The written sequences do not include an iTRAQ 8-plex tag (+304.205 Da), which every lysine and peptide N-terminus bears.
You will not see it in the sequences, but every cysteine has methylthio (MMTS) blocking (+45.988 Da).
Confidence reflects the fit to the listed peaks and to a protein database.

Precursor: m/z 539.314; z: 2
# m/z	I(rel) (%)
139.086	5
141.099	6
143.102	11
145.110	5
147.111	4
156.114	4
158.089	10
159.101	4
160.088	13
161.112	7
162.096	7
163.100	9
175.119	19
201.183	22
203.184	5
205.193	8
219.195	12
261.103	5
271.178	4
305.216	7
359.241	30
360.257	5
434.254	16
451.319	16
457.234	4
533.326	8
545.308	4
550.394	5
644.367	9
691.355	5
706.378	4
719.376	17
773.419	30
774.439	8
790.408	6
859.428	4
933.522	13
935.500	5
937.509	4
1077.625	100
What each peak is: y1+ +R (175.119) | y3+ +AI (359.241) | y5+ +AD (545.308) | y6+ +V (644.367) | b1+ +E (434.254) | b2+ +V (533.326) | b4+ +AD (719.376) | y2-NH3+ (271.178) | y4-NH3+ (457.234) | p+ (1077.625)
Peptide matches:
#1 EVADAIR, 90%
Modified residues: only the fixed ones
Explained intensity: 46%
Cleavages seen: 4 of 6
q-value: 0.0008
Source protein: 45 kDa calcium-binding protein (SDF4, Q9BRK5)
Protein's organism: Homo sapiens
Observed mass: 1076.613 Da
Residues the ladder does not order: A3-D4, A5-I6

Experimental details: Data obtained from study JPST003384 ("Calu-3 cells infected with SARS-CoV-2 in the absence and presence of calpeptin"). The analysed material came from Homo sapiens. Sample conditions: strain: Calu-3; material: cells. The enzyme used for digestion was trypsin. Measured on TripleTOF 5600.